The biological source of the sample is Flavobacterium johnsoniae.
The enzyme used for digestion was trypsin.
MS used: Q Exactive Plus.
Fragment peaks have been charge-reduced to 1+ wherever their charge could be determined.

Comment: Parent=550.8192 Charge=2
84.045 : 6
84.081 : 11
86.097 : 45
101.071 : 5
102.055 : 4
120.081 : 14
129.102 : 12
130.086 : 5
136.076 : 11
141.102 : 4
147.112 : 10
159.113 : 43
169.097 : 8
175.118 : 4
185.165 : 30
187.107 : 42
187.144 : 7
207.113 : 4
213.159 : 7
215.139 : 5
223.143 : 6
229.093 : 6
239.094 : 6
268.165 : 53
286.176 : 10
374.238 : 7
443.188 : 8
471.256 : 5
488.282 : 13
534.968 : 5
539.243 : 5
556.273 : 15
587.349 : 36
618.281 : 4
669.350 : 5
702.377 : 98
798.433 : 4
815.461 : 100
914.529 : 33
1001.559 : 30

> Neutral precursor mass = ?
1099.624 Da, obtained as 2 × (m/z − 1.00728).

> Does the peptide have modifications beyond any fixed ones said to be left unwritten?
No reportable modification.

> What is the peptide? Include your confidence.
VSVIDVNNIK
Estimated confidence: 99%

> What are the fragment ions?
y7 815.461
y6 702.377
b3-H2O 268.165
Imm-L/I 86.097
a2 159.113
b2 187.107
y5 587.349
y8 914.529
y9 1001.559
internal VI-CO 185.165
y4 488.282
y1-H2O 129.102
Imm-K-NH3 84.081
b3 286.176
y1 147.112
b2-H2O 169.097
internal DVNN 443.188
y3 374.238
internal VI 213.159
internal NN 229.093
y1-NH3 130.086
y4-NH3 471.256
y7-NH3 798.433

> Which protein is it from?
Ppx/GppA phosphatase family protein (SAMN05444388_10119, A0A1M5FMY7), residues 42 to 51.

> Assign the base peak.
For m/z 815.461, the assignment is y7: the last 7 residues (IDVNNIK), charge 1+.

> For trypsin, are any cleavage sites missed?
No missed cleavages.